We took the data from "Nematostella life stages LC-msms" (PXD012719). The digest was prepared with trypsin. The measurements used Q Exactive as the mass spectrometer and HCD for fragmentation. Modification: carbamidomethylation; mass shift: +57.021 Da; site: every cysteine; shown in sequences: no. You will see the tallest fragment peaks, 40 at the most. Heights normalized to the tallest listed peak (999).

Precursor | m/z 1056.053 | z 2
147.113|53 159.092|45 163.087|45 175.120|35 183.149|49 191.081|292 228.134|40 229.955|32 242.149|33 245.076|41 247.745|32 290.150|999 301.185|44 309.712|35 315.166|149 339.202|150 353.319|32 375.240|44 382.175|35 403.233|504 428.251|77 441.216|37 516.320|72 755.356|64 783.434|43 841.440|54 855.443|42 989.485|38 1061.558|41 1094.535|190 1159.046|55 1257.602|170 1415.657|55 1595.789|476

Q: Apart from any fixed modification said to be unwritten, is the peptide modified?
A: Yes, this peptide has carbamylation on the N-terminus.

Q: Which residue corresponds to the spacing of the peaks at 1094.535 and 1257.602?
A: The residue matching the gap of 163.067 is tyrosine (Y), residue mass 163.063.

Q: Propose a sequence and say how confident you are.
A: [Carbamyl]-FVILPIQYPEIWQMYK, probability 0.90

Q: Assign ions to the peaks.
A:
  290.150 b2
  403.233 b3
  1595.789 y12
  191.081 b1
  1094.535 y8
  1257.602 y9
  339.202 PIQ internal
  516.320 b4
  755.356 y5
  147.113 y1
  159.092 imm(W)
  163.087 a1
  375.240 a3
  441.216 y3
  242.149 IQ internal

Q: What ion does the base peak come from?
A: The signal at m/z 290.150 is annotated b2: the first 2 residues (FV), charge 1+.

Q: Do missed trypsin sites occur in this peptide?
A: Zero.

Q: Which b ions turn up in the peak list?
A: b1, b2, b3 and b4.

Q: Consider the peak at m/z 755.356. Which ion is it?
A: The ion y5 accounts for m/z 755.356: the last 5 residues (WQMYK), charge 1+.